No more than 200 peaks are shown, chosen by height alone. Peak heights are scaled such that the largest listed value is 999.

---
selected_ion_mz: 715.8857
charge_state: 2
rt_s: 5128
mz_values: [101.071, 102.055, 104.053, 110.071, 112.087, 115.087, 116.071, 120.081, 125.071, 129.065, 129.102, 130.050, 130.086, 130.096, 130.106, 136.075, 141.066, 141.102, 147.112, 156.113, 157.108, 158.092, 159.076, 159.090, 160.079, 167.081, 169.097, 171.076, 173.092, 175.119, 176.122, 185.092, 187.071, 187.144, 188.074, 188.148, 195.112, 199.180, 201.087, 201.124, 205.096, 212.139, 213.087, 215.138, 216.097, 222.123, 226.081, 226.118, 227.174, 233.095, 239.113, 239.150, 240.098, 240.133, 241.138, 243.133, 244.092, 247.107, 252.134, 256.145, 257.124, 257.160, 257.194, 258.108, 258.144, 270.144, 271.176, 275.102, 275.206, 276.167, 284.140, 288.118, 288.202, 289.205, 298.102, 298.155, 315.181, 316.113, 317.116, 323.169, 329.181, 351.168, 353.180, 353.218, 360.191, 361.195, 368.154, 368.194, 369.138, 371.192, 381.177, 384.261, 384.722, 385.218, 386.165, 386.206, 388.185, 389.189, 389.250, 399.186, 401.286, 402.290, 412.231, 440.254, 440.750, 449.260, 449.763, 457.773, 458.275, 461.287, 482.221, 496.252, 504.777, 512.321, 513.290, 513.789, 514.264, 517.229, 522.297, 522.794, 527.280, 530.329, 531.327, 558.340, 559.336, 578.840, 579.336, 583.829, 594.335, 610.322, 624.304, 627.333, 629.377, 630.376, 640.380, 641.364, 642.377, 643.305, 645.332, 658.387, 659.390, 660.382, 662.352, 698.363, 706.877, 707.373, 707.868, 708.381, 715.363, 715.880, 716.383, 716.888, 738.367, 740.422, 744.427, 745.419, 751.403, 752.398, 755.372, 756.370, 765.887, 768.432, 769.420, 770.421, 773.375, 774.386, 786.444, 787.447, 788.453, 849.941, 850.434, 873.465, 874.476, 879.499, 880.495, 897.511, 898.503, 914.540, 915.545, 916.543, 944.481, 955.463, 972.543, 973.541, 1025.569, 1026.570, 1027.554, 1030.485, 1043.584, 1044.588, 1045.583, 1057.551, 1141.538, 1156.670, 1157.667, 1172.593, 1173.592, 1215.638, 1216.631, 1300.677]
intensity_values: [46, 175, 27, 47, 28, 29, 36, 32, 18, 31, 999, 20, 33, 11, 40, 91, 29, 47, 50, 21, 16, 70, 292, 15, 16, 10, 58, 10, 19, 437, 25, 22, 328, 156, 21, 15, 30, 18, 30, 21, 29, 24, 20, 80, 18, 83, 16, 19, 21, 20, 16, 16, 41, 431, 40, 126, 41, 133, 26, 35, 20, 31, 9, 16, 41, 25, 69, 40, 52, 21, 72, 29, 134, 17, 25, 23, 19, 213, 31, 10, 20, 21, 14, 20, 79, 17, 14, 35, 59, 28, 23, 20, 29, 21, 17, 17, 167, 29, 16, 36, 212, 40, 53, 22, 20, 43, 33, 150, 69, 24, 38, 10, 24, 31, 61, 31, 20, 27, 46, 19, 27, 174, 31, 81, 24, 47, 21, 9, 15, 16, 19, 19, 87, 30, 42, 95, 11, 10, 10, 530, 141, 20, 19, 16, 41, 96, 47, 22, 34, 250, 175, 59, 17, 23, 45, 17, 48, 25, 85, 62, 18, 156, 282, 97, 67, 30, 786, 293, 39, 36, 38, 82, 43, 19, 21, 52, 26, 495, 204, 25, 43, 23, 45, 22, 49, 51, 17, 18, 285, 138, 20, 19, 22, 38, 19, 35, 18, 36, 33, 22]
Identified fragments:
175.119  y1
288.202  y2
401.286  y3
530.329  y4
658.387  y5
786.444  y6
914.540  y7
457.773  y7^2+
1043.584  y8
522.297  y8^2+
1156.670  y9
578.840  y9^2+
275.102  b2
388.185  b3
517.229  b4
323.169  b5^2+
773.375  b6
1030.485  b8
157.108  y1-18
158.092  y1-17
271.176  y2-17
384.261  y3-17
512.321  y4-18
640.380  y5-18
641.364  y5-17
768.432  y6-18
769.420  y6-17
384.722  y6-18^2+
897.511  y7-17
449.260  y7-17^2+
1025.569  y8-18
513.290  y8-18^2+
755.372  b6-18
247.107  a2
360.191  a3
706.877  prec-18^2+
707.373  prec-17^2+
715.880  prec^2+
199.180  int(LL-28)
215.138  int(LE-28)
227.174  int(LL)
240.098  int(QE-18)
240.133  int(EK-18)
243.133  int(LE)
257.124  int(QQ)
257.160  int(KQ)
258.108  int(QE)
258.144  int(EK)
353.180  int(QEL-18)
368.154  int(QQE-18)
371.192  int(QEL)
385.218  int(KQQ)
386.165  int(QQE)
514.264  int(EKQQ)
101.071  imm Q
102.055  imm E
112.087  imm R-17
136.075  imm Y
176.122  y1 iso1
241.138  int(EK-18) iso1
289.205  y2 iso1
361.195  a3 iso1
389.189  b3 iso1
402.290  y3 iso1
449.763  y7-17^2+ iso1
458.275  y7^2+ iso1
513.789  y8-18^2+ iso1
522.794  y8^2+ iso1
659.390  y5 iso1
716.383  prec^2+ iso1
716.888  prec^2+ iso2
756.370  b6-18 iso1
770.421  y6-17 iso1
787.447  y6 iso1
788.453  y6 iso2
915.545  y7 iso1
916.543  y7 iso2
1026.570  y8-18 iso1
1044.588  y8 iso1
1045.583  y8 iso2
1157.667  y9 iso1
Match: [-17.0265]-QYLEKQQELLR - high, 99%
Error: +0.2 ppm; Share of listed intensity explained: 61%; Protein: Apoptotic chromatin condensation inducer in the nucleus (ACIN1, Q9UKV3); Protein positions: 139-149; Taxon: Homo sapiens; Neutral mass: 1429.757 Da
Another precursor seems to contribute: DAEMPATEKDLAEDAPWKK (3+, m/z 715.67): y1 147.112, b2 187.071, y2 275.206, b3 316.113, y3 461.287, y4 558.340, y5 629.377, y8 944.481, y10 1172.593

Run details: The sample material stems from Homo sapiens. Experimental condition: material: peripheral blood mononuclear cells; treatment: untreated control; extract: nuclear proteins; method: Q Exactive LC-MS/MS. The enzyme used for digestion was trypsin. Spectra were acquired by HCD fragmentation.